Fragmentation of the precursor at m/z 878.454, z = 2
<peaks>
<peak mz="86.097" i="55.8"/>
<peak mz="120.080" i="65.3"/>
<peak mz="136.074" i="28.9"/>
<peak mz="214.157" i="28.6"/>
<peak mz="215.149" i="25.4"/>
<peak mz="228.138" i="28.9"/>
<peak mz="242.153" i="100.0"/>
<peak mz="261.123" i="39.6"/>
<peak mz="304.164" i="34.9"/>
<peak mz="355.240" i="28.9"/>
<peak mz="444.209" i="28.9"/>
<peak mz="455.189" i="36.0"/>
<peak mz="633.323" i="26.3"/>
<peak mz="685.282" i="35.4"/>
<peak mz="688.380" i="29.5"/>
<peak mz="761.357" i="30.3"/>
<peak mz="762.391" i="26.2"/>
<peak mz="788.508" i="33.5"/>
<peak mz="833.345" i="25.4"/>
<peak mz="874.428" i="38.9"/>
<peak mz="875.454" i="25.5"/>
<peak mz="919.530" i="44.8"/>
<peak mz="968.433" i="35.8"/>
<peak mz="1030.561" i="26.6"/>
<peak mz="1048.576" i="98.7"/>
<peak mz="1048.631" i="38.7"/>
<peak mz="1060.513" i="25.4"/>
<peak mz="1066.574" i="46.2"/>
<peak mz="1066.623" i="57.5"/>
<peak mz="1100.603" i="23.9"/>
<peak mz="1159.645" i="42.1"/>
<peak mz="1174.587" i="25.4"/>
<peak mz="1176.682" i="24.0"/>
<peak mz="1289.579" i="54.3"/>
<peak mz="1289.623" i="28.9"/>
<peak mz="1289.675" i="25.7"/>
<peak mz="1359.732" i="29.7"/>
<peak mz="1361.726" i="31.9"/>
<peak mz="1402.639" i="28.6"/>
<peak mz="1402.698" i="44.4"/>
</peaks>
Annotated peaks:
mz,ion
86.097,immonium L/I
214.157,a2+
242.153,b2+
304.164,y2+
355.240,b3+
761.357,y6+
874.428,y7+
1060.513,y8+
Putative peptide: IQILNNWLEAQEER - 0.90
PTMs: none; Formula: C77H122N22O25; Monoisotopic mass: 1754.8951 Da; Explained intensity: 23%; Cleavages seen: 6 of 13; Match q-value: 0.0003; From protein: Nesprin-2 (SYNE2, Q8WXH0); Protein positions: 5179-5192; Protein's organism: Homo sapiens

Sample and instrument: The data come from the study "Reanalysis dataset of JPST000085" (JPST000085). This sample is of Homo sapiens origin. Recorded for this sample: strain: 585A1 induced pluripotent stem cell line; material: cells. Digestion was done with trypsin. Run on TripleTOF 5600.